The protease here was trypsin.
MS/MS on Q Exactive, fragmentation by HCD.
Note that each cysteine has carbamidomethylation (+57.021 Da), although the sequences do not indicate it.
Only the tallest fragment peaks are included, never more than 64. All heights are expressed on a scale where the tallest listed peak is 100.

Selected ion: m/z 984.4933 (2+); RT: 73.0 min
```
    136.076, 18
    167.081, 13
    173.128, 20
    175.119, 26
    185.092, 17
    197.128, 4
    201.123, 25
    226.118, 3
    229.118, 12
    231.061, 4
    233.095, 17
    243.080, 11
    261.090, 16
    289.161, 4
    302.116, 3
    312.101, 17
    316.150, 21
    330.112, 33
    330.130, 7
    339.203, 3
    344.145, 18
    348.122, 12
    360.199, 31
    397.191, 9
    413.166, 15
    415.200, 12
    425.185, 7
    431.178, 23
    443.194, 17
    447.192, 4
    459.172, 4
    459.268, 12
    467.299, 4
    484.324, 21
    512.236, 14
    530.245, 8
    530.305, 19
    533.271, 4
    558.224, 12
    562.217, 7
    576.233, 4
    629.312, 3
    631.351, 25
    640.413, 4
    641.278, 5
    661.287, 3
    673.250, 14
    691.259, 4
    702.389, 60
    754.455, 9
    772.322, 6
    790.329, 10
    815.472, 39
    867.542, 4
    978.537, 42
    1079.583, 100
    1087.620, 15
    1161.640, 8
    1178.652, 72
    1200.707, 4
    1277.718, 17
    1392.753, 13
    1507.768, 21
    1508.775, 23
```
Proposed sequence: EMSLDDVVTYIATAVANR (prob. 99%)
Modifications: none; Molecular formula: C84H138N22O30S; Monoisotopic mass: 1966.9670 Da; Matched intensity: 79%; Bond coverage: 16 of 17; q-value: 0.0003; Measured neutral mass: 1966.972 Da; Order not fixed by the main ion series: E1-M2
Fragment matches:
- y1+, 175.119
- y2+, 289.161
- y3+, 360.199
- y4+, 459.268
- y5+, 530.305
- y6+, 631.351
- y7+, 702.389
- y8+, 815.472
- y9+, 978.537
- y10+, 1079.583
- y11+, 1178.652
- y12+, 1277.718
- y13+, 1392.753
- y14+, 1507.768
- b2+, 261.090
- b3+, 348.122
- b5+, 576.233
- b6+, 691.259
- b7+, 790.329
- b2-H2O+, 243.080
- b3-H2O+, 330.112
- b4-H2O+, 443.194
- b5-H2O+, 558.224
- b6-H2O+, 673.250
- b7-H2O+, 772.322
- a2+, 233.095
- SL-CO internal, 173.128
- SL internal, 201.123
- LD internal, 229.118
- DD internal, 231.061
- SLD internal, 316.150
- DDV internal, 330.130
- LDD internal, 344.145
- SLDD internal, 431.178
- MSLD internal, 447.192
- imm Y, 136.076
- y14+ 13C, 1508.775